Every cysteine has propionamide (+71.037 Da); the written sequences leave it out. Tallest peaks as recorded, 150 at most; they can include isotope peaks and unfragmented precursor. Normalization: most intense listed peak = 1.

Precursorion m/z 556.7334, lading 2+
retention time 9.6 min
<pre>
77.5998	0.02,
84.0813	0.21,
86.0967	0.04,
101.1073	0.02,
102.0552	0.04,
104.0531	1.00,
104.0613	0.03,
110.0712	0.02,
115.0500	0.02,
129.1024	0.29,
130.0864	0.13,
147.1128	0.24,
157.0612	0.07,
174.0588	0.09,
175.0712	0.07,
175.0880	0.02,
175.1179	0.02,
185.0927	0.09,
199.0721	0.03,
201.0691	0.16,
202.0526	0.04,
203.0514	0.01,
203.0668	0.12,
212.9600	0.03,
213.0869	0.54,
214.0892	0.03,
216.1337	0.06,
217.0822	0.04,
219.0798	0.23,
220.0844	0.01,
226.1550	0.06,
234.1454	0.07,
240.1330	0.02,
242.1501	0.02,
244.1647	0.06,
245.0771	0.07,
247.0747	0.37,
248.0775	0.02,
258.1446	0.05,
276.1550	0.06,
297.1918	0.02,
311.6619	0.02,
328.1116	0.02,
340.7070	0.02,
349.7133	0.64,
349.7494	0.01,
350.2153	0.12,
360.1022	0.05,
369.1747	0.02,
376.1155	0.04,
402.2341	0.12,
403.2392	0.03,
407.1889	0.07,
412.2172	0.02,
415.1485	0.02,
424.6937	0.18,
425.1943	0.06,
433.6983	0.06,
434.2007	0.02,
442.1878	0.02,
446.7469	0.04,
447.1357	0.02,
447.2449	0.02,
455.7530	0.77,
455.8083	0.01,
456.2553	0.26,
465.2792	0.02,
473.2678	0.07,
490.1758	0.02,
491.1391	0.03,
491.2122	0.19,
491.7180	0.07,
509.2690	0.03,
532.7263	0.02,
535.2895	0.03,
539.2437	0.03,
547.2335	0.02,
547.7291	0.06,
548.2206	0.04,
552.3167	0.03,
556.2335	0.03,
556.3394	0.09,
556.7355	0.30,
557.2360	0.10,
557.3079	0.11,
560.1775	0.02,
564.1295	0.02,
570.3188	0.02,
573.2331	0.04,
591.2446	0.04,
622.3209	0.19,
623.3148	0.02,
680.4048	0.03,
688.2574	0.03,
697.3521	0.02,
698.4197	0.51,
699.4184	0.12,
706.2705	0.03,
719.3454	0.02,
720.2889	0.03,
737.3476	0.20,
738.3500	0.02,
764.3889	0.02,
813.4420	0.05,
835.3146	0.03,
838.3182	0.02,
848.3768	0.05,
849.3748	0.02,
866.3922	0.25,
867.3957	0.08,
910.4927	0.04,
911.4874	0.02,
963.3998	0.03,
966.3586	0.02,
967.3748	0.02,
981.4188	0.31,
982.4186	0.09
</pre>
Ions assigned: imm K-NH3 84.0813, imm K 101.1073, imm E 102.0552, imm M 104.0531, y1-H2O+ 129.1024, y1-NH3+ 130.0864, y1+ 147.1128, internal SK 216.1337, internal DE-CO 217.0822, a2+ 219.0798, a2+ isotope 220.0844, internal DE 245.0771, b2+ 247.0747, b2+ isotope 248.0775, y2-H2O+ 258.1446, y2+ 276.1550, y5++ 311.6619, internal DED 360.1022, y6++ 369.1747, b3+ 376.1155, y3+ 407.1889, y7-H2O++ 424.6937, y7-H2O++ isotope 425.1943, y7++ 433.6983, y7++ isotope 434.2007, internal DEDS 447.1357, b4+ 491.1391, y8++ 491.2122, y8++ isotope 491.7180, y4+ 535.2895, prec-H2O++ 547.7291, prec-NH3++ 548.2206, prec++ 556.7355, prec++ isotope 557.2360, y5+ 622.3209, b6-H2O+ 688.2574, b6+ 706.2705, y6-H2O+ 719.3454, y6+ 737.3476, y6+ isotope 738.3500, y7-H2O+ 848.3768, y7-H2O+ isotope 849.3748, y7+ 866.3922, y7+ isotope 867.3957, y8-H2O+ 963.3998, b8+ 966.3586, y8+ 981.4188, y8+ isotope 982.4186
Leading candidate: MDEDSKMEK
Confidence: secure
Lower-ranked matches: none in contention
Modifications: none | Matched intensity: 51% | Bond coverage: 8 of 8 | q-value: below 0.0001 | From protein: Short/branched chain specific acyl-CoA dehydrogenase, mitochondrial (ACADSB, Q5EAD4) | Protein positions: 83-91 | Organism: Bos taurus | Residues the ladder does not order: none
Probable co-eluting peptide: SDPDPKAPASK (2+), giving b2+ 203.0668, y2+ 234.1454, y4+ 402.2341, y5+ 473.2678, y7+ 698.4197, y8+ 813.4420, y9+ 910.4927

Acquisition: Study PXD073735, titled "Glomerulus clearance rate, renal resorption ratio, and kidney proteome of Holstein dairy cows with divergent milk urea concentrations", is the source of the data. Sample species: Bos taurus. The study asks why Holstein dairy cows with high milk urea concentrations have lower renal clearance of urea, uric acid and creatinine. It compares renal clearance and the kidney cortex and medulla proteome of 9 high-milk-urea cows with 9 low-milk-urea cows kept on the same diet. The sample: strain: German Holstein; material: kidney cortex and medulla; medium: total mixed ration, 15% crude protein. The peptides result from digestion with trypsin. Acquisition instrument: Q Exactive HF.